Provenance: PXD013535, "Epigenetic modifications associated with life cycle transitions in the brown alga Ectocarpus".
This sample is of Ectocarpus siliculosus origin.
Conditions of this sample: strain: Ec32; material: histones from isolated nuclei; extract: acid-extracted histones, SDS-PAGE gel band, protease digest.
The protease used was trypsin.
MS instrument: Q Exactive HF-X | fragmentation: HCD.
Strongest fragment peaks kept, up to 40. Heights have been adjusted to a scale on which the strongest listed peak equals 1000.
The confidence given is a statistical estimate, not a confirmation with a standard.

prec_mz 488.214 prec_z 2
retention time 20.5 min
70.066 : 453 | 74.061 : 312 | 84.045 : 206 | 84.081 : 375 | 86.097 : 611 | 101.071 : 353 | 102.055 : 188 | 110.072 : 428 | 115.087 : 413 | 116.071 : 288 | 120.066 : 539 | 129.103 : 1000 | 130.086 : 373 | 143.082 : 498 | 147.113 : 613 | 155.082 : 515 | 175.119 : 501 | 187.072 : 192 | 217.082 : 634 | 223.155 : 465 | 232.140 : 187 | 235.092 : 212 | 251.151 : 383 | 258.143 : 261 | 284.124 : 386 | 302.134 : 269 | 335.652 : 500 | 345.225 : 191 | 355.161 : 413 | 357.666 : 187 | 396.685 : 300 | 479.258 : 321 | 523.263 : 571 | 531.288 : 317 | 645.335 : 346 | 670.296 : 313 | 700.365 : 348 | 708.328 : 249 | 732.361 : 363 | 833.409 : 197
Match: HIGTGGM(+15.99)ADT (0.99)
Mods: oxidation on M7; Chemical formula: C38H62N12O16S; Theoretical neutral mass: 974.4127 Da; Explained intensity: 34%; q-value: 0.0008; Observed mass: 974.413 Da; Termini: one end was not made by the enzyme
Explained peaks:
74.061,immonium T
86.097,immonium L/I
102.055,y1-H2O
110.072,immonium H
120.066,y1
217.082,y2-H2O
223.155,a2
235.092,y2
251.151,b2
335.652,b7 2+
523.263,b6
670.296,b7